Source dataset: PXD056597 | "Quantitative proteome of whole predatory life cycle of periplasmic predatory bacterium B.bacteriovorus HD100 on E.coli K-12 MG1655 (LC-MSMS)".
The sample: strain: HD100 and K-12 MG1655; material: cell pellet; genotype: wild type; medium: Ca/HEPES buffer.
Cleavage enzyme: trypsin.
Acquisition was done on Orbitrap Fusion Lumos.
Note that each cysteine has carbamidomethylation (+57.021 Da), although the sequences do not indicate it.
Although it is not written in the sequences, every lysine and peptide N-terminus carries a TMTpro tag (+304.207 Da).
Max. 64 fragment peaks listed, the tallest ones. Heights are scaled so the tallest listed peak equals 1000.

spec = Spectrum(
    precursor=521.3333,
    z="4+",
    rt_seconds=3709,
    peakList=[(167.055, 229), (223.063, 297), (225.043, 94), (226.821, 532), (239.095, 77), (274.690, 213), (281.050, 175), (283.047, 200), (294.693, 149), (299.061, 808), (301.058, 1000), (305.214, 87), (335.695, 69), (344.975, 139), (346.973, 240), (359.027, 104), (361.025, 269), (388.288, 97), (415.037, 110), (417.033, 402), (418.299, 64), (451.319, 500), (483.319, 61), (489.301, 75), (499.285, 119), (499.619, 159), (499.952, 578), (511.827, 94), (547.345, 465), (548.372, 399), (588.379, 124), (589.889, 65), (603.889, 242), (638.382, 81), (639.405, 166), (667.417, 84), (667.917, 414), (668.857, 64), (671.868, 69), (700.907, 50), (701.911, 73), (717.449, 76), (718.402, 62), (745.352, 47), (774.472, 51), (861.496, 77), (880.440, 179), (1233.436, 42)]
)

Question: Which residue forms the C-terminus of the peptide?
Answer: It is lysine (K).

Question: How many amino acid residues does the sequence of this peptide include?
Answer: 12 residues in total.

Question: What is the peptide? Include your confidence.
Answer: KVEGALAGVTPK (high)

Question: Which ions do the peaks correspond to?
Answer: 274.690 (y2 2+) | 305.214 (cleaved tag) | 451.319 (y1) | 483.319 (b3 2+) | 511.827 (b4 2+) | 547.345 (b5 2+) | 548.372 (y2) | 603.889 (b6 2+) | 639.405 (b7 2+) | 667.917 (b8 2+) | 717.449 (b9 2+)

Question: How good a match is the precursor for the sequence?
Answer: The mass error is +0.5 ppm, as the calculated m/z is 521.3330.

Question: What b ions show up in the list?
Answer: b3, b4, b5, b6, b7, b8 and b9.

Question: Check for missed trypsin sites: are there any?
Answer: Yes: after K1 (1 in all).